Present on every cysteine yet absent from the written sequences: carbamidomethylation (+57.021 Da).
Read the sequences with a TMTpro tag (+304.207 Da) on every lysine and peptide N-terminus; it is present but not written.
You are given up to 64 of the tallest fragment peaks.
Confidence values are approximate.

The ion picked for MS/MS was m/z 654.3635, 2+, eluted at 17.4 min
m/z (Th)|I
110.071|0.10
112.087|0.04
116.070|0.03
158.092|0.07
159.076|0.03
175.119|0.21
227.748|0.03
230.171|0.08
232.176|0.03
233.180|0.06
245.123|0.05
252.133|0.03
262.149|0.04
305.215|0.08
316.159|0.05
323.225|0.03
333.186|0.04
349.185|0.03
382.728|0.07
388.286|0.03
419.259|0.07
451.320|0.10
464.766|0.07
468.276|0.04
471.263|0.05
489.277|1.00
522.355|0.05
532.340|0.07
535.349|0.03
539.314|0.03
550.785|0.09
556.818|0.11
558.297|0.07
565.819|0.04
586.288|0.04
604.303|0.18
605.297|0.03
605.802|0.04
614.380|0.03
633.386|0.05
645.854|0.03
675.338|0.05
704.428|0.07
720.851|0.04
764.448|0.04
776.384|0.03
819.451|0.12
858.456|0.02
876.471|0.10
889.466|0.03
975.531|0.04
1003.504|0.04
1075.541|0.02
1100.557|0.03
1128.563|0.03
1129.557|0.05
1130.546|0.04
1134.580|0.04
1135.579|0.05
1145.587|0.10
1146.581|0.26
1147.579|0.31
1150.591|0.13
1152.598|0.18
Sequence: NLTAN(deam)GVASR 99%
Modified residues: deamidation on N5 | Molecular formula: C48[13C]7H95N15[15N]2O19 | Calculated mass: 1306.7166 Da | Explained intensity: 50% | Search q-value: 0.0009 | From protein: Exportin-4 (XPO4, Q9C0E2)
Peak annotations: 112.087 imm. R-NH3 | 158.092 y_1-NH3 | 159.076 AS internal | 175.119 y_1 | 245.123 y_2-NH3 | 262.149 y_2 | 305.215 cleaved tag | 316.159 y_3-NH3 | 333.186 y_3 | 419.259 b_1 | 471.263 y_5-H2O | 489.277 y_5 | 532.340 b_2 | 586.288 y_6-H2O | 604.303 y_6 | 633.386 b_3 | 645.854 parent-NH3++ | 675.338 y_7 | 704.428 b_4 | 776.384 y_8 | 819.451 b_5 | 858.456 b_6-H2O | 876.471 b_6 | 889.466 y_9 | 975.531 b_7

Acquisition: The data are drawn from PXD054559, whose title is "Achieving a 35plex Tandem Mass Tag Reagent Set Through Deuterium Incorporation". Source organism: Homo sapiens. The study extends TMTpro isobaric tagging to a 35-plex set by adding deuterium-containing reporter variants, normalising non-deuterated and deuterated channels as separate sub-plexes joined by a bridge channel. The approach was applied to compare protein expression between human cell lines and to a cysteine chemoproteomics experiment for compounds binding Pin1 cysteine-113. Recorded for this sample: material: cells. The protease here was trypsin. Fragment ions were generated by HCD.